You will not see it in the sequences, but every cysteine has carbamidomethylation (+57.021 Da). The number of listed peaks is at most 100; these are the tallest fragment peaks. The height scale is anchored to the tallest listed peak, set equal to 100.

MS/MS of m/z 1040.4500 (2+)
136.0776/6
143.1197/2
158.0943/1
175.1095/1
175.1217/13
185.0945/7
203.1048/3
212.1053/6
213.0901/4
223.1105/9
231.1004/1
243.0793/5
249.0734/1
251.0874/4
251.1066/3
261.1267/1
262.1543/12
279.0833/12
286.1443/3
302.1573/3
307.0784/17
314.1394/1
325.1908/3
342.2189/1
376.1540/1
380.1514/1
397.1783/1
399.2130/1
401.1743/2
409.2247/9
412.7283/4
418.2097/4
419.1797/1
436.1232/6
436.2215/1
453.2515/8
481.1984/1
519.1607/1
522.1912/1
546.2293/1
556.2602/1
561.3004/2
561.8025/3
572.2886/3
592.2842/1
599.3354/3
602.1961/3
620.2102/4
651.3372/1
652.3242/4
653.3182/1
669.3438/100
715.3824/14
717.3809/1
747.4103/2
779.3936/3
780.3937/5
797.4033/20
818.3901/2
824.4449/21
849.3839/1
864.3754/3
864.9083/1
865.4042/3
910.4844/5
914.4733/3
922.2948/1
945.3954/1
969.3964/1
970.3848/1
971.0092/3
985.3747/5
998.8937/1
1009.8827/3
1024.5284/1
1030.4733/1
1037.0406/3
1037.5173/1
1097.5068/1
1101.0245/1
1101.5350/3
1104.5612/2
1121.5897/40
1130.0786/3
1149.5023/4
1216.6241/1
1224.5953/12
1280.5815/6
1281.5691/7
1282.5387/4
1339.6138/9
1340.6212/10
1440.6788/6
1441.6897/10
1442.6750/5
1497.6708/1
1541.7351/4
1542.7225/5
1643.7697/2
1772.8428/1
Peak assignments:
- y1, 175.12
- y2, 262.15
- y3, 409.22
- y4, 572.29
- y5, 669.34
- y6, 797.40
- y7, 910.48
- y8, 1024.53
- y9, 1121.59
- y9++, 561.30
- b2, 251.11
- b3, 380.15
- b4, 481.20
- b11, 1282.54
- y1-NH3, 158.09
- y5-H2O, 651.34
- y5-NH3, 652.32
- y6-H2O, 779.39
- y9-NH3, 1104.56
- a2, 223.11
- int. TT-CO, 175.11
- int. TT-H2O, 185.09
- int. TT, 203.10
- int. PN, 212.11
- int. ET-H2O, 213.09
- int. ET, 231.10
- int. PY, 261.13
- int. PNL, 325.19
- int. TTTD, 419.18
- int. PNLQ, 453.25
- Imm-Y, 136.08
- y9++ isotope, 561.80
- y6-H2O isotope, 780.39
Interpretation: SYETTTDCPNLQPYFSR isolated at M+1
Probability: 0.90
Modified residues: only the fixed ones | Formula: C90H131N23O32S | Calculated monoisotopic mass: 2077.9051 Da | Share of listed intensity explained: 53% | Bonds covered: 12 of 16 | Taxon: Homo sapiens | Precursor neutral mass: 2078.885 Da (M+1 peak) | Order not shown by the fragments: S1-Y2, T5-C8

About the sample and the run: The sample was obtained from Homo sapiens. Proteolysis was carried out with trypsin. Fragmentation by HCD.